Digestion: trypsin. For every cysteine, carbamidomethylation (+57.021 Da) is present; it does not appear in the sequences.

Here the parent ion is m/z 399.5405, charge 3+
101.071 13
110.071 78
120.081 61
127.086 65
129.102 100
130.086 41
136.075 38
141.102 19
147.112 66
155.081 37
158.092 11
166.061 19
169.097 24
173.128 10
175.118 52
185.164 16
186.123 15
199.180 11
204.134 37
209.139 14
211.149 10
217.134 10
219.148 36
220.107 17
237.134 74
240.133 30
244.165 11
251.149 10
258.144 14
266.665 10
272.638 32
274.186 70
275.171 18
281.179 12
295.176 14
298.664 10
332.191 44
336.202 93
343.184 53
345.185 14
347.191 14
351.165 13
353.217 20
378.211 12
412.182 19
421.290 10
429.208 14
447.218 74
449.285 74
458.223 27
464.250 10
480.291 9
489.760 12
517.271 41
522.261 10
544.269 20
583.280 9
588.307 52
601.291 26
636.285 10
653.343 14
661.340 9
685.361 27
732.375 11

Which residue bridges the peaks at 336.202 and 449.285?
Gap: 113.083 | Match: leucine or isoleucine (L/I) | Residue mass: 113.084

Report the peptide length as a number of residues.
Its length is 12 residues.

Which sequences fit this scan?
VHVIM[+15.9949]GPN[+0.9840]GAGK (confidence 98%)

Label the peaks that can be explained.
[(110.071, "Imm-H"), (127.086, "int GP-CO"), (129.102, "y1-H2O+"), (130.086, "y1-NH3+"), (147.112, "y1+"), (155.081, "int GP"), (186.123, "y2-H2O+"), (204.134, "y2+"), (209.139, "a2+"), (237.134, "b2+"), (258.144, "y3-NH3+"), (272.638, "y6++"), (275.171, "y3+"), (298.664, "b5++"), (332.191, "y4+"), (336.202, "b3+"), (421.290, "a4+"), (447.218, "y5+"), (449.285, "b4+"), (544.269, "y6+"), (601.291, "y7+"), (653.343, "b6+")]

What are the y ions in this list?
y1, y2, y3, y4, y5, y6 and y7.

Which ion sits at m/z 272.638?
m/z 272.638 is due to y6++, that is, the last 6 residues (PNGAGK), charge 2+.